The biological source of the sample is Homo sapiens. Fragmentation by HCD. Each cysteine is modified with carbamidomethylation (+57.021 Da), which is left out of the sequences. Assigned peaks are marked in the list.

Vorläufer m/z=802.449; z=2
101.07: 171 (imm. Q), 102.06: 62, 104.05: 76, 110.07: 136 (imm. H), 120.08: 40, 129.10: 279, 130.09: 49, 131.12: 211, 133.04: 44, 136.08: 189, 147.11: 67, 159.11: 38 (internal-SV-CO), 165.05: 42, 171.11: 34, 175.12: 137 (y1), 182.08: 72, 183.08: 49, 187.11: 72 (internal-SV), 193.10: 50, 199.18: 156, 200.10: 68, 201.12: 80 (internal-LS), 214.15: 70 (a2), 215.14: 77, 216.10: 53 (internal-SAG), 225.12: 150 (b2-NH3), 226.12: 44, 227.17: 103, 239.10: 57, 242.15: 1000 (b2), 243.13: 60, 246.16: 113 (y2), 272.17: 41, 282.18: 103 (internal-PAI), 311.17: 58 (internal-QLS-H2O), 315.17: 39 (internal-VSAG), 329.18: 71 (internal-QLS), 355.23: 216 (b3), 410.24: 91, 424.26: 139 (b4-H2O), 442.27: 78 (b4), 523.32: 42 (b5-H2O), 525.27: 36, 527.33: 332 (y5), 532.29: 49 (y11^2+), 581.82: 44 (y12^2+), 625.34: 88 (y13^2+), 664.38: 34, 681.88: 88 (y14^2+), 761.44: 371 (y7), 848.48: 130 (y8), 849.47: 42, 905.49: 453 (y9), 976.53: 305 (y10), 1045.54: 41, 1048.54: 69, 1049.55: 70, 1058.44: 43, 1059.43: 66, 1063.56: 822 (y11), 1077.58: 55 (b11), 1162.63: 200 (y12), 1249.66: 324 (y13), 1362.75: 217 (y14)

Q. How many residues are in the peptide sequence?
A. It has 16 residues.

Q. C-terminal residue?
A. Arginine, written R.

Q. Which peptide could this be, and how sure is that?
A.
* LQLSVSAGSPHPAIAR 0.99